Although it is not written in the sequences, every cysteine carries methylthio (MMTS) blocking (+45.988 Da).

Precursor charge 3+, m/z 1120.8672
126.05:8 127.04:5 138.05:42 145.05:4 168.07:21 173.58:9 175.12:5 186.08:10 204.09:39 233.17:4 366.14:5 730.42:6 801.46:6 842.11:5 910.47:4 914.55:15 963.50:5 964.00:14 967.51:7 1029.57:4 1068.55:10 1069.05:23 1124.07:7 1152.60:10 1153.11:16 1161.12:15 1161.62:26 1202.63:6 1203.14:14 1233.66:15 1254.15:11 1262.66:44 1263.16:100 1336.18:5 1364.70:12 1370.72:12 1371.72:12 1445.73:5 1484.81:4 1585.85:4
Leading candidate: LFQPN[Glycan:HexNAc2Hex3Fuc1]HTIHGFDLASINIQR with an M+1 precursor (very likely, 90%)
PTMs: an N-glycan of composition HexNAc2Hex3Fuc1 on N5
Chemical formula: C145H227N33O58
Calculated monoisotopic mass: 3358.5828 Da
Backbone bonds with an ion: 7 of 19
From protein: Lactoperoxidase (Lpo, Q5SW46)
Organism: Mus musculus
Precursor neutral mass: 3359.580 Da (M+1 peak)
Order not fixed by the main ion series: L1-I8, G10-F11, S15-Q19
Annotation: 138.05 -> HexNAc fragment oxonium | 168.07 -> HexNAc-2H2O oxonium | 175.12 -> y1 | 186.08 -> HexNAc-H2O oxonium | 204.09 -> HexNAc oxonium | 233.17 -> a2 | 366.14 -> HexHexNAc oxonium | 730.42 -> y6 | 801.46 -> y7 | 842.11 -> Y1 3+ | 914.55 -> y8 | 1029.57 -> y9 | 1161.12 -> Y0 2+ | 1161.62 -> Y0 2+ M+1 | 1233.66 -> y11 | 1262.66 -> Y1 2+ | 1263.16 -> Y1 2+ M+1 | 1370.72 -> y12 | 1371.72 -> y12 M+1

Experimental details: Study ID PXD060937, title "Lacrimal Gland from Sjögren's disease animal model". Organism of origin: Mus musculus. Experimental condition: material: lacrimal gland; strain: NOR/LtJ (NOD-derived); health: Sjögren's disease model (dry eye); time: 38 weeks of age; extract: urea lysate, S-Trap tryptic digest. The protein sample was treated with trypsin for digestion. The spectra come from Orbitrap Fusion ETD, and fragmentation was by HCD.